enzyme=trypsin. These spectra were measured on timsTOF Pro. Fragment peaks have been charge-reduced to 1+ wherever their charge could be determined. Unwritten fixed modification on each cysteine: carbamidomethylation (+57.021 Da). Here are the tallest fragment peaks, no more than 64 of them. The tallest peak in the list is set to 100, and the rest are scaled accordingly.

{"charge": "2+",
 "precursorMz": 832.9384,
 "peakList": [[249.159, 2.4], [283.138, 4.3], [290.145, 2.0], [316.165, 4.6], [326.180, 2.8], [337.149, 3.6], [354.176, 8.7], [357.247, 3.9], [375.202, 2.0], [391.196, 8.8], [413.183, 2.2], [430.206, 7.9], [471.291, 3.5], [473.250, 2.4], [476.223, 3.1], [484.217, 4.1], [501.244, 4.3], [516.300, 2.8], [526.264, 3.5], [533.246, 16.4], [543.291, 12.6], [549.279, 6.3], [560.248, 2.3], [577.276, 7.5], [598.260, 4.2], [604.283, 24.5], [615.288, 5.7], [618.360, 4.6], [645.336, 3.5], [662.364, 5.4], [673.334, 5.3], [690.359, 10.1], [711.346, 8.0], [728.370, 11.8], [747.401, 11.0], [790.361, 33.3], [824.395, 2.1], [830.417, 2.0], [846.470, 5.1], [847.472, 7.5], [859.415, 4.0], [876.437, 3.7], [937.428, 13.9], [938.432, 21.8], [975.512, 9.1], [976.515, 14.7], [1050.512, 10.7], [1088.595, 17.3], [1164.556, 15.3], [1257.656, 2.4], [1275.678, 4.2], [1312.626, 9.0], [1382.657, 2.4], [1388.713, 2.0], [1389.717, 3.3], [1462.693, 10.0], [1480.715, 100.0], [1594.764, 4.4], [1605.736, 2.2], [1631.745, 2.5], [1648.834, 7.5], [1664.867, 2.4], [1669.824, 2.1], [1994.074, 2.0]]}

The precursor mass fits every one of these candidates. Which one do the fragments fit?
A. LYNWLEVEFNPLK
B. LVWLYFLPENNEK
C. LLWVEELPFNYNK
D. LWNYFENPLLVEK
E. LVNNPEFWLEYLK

Best fit: A
Matched b and y ion counts: 11 for A, 3 for B, 1 for C, 3 for D and 0 for E.

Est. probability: 99%
Ions assigned: 357.247: y3, 471.291: y4, 618.360: y5, 747.401: y6, 846.470: y7, 975.512: y8, 1088.595: y9, 1388.713: y11, 391.196: b3, 577.276: b4, 690.359: b5, 1257.656: y10-17, 560.248: b4-17, 673.334: b5-17, 249.159: a2, 549.279: a4, 662.364: a5, 1664.867: precursor, 1389.717: y11 M+1